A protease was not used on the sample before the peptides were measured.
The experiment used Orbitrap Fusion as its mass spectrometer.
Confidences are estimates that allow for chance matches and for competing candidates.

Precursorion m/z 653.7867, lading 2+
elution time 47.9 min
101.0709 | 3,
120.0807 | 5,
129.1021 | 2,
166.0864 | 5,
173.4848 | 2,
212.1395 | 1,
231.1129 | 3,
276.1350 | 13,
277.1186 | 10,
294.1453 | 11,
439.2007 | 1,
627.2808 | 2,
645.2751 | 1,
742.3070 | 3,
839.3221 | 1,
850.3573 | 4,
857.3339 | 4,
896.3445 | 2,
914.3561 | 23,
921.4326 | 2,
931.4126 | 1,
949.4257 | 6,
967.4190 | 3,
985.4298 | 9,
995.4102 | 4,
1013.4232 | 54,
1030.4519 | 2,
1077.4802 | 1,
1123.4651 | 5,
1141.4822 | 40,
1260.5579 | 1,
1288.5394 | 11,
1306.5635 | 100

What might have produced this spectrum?
KM[Oxidation]YSTDDGVQF
Estimated confidence: 0.99

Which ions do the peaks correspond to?
166.0864,y1
294.1453,y2
276.1350,b2
439.2007,b3
627.2808,b5
742.3070,b6
857.3339,b7
914.3561,b8
1013.4232,b9
1141.4822,b10
277.1186,y2-NH3
850.3573,y8-H2O
212.1395,b2-CH4SO
839.3221,b7-H2O
896.3445,b8-H2O
949.4257,b9-CH4SO
995.4102,b9-H2O
1077.4802,b10-CH4SO
1123.4651,b10-H2O
985.4298,a9
645.2751,prec-NH3++
1306.5635,prec
101.0709,immonium Q
120.0807,immonium F

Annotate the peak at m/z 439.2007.
The peak at m/z 439.2007 is the ion b3, which here means the first 3 residues (KMY), charge 1+.

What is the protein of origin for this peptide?
116 kDa U5 small nuclear ribonucleoprotein component (EFTUD2, Q15029), residues 480 to 490.

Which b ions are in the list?
b2, b3, b5, b6, b7, b8, b9 and b10.